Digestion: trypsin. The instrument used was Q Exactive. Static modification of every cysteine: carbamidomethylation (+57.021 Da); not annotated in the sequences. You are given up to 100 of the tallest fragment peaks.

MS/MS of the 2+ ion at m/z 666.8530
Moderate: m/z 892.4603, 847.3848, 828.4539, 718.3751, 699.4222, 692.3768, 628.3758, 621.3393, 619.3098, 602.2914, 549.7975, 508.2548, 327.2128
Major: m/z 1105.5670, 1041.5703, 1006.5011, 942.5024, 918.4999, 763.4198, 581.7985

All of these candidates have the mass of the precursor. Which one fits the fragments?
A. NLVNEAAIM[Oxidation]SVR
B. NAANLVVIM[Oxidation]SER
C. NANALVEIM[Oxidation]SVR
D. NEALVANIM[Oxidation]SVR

The answer is A. The counts of b and y ions that match are 7 for A, 1 for B, 2 for C and 2 for D.

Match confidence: 0.99
Fragment annotation: y4 (508.2548); y5 (621.3393); y6-CH4SO (628.3758); y6 (692.3768); y7 (763.4198); y8-CH4SO (828.4539); y8 (892.4603); y9-CH4SO (942.5024); y9 (1006.5011); y10-CH4SO (1041.5703); y10 (1105.5670)